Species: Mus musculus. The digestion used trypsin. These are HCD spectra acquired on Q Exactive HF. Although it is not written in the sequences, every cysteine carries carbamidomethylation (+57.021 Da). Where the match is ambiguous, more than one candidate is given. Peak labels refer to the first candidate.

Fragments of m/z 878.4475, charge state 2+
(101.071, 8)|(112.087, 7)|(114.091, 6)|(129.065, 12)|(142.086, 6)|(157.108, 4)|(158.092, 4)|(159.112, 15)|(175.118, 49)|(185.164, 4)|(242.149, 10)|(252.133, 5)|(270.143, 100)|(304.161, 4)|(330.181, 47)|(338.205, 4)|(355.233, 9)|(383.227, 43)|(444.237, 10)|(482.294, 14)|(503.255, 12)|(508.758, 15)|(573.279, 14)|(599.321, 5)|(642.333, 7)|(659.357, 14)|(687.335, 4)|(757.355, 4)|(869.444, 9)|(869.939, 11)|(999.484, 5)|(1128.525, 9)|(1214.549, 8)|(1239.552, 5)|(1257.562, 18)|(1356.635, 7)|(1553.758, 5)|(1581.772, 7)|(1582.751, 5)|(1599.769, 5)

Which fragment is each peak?
imm(Q) (101.071), imm(R-NH3) (112.087), a1 (114.091), b1 (142.086), y1-H2O (157.108), y1-NH3 (158.092), y1 (175.118), a2 (242.149), b2-H2O (252.133), b2 (270.143), y2 (304.161), a3 (355.233), b3 (383.227), y7++ (444.237), b4 (482.294), y4 (503.255), y8++ (508.758), y9++ (573.279), y5-NH3 (642.333), y5 (659.357), y11++ (687.335), y6-NH3 (757.355), parent-H2O++ (869.444), parent-NH3++ (869.939), y8-NH3 (999.484), y9-NH3 (1128.525), y10-NH3 (1257.562), y11-NH3 (1356.635), b13 (1581.772)

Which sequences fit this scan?
(fo)-IQLVEEELDRAQER - 90%

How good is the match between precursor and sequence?
The calculated m/z is 878.4472, so the error is +0.3 ppm.